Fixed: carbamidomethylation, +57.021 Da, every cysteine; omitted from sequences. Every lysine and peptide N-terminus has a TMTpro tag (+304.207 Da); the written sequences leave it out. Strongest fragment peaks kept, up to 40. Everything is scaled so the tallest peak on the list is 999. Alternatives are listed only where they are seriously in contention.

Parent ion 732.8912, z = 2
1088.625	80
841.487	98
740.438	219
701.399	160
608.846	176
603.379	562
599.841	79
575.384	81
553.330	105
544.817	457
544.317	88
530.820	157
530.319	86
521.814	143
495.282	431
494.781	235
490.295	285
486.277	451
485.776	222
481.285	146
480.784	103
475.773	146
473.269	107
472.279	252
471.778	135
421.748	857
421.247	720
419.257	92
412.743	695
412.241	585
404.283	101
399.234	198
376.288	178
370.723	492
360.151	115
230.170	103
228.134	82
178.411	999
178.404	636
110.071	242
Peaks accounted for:
b1 +N 419.257
b2 +A 490.295
b3 +I 603.379
b4 +H 740.438
b5 +T 841.487
b5++ 421.247
b6++ +F 494.781
b7++ +V 544.317
y4-H2O 360.151
b2-NH3 473.269
b5-H2O++ 412.241
b6-H2O++ 485.776
a3 575.384
imm H 110.071
Best hit: NAIHTFVQSGS (99%)
Modifications: only the fixed ones
Chemical formula: C58[13C]7H102N16[15N]2O20
Error: -1.0 ppm
Matched intensity: 33%
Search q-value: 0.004
Protein match: Catalase (CAT, P04040)
Observed mass: 1463.768 Da
Residues the ladder does not order: Q8-S11

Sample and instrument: Origin (species): Homo sapiens. Proteins were proteolysed with trypsin. How were the spectra acquired? On Orbitrap Fusion Lumos, using HCD.